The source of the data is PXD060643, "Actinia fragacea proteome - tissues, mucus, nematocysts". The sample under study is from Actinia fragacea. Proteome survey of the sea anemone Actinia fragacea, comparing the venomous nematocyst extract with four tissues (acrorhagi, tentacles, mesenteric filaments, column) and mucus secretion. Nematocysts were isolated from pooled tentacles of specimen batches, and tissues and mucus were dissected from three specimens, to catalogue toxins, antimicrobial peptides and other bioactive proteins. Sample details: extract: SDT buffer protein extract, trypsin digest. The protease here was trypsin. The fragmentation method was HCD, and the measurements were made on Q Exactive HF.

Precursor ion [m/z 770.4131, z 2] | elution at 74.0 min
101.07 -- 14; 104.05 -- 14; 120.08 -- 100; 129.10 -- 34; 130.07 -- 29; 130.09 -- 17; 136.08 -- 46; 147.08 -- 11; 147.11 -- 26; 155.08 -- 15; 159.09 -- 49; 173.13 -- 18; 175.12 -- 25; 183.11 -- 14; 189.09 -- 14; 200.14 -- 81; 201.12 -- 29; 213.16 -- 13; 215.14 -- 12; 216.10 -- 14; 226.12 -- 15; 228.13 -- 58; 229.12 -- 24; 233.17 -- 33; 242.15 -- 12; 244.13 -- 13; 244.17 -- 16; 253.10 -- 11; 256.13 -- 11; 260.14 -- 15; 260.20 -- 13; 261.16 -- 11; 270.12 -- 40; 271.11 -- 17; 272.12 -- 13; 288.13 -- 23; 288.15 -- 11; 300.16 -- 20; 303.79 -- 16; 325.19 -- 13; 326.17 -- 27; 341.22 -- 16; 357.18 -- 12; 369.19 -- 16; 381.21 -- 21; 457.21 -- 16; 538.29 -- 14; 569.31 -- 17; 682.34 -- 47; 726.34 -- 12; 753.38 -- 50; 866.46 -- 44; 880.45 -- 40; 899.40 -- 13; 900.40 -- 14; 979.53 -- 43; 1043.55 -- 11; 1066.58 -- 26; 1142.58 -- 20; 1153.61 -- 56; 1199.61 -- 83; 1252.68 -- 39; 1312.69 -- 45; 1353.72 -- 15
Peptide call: WTVSSILAGSDYLK
Est. probability: 90%
Calculated mass: 1538.7981 Da; Mass error: +8.8 ppm; From protein: Eukaryotic translation initiation factor 3 subunit D (LOC116299508, A0A6P8I609); Protein positions: 441-454; Measured neutral mass: 1538.812 Da; Order not fixed by the main ion series: S5-I6, G9-S10, D11-Y12
Interpreted peaks: 129.10 y1-H2O, 130.09 y1-NH3, 136.08 imm Y, 147.11 y1, 159.09 imm W, 216.10 internal AGS, 242.15 internal LAG, 260.14 a2, 260.20 y2, 270.12 b2-H2O, 288.13 b2, 288.15 internal TVS, 369.19 b3-H2O, 538.29 y4, 682.34 y6, 753.38 y7, 866.46 y8, 1066.58 y10, 1153.61 y11, 1252.68 y12, 1353.72 y13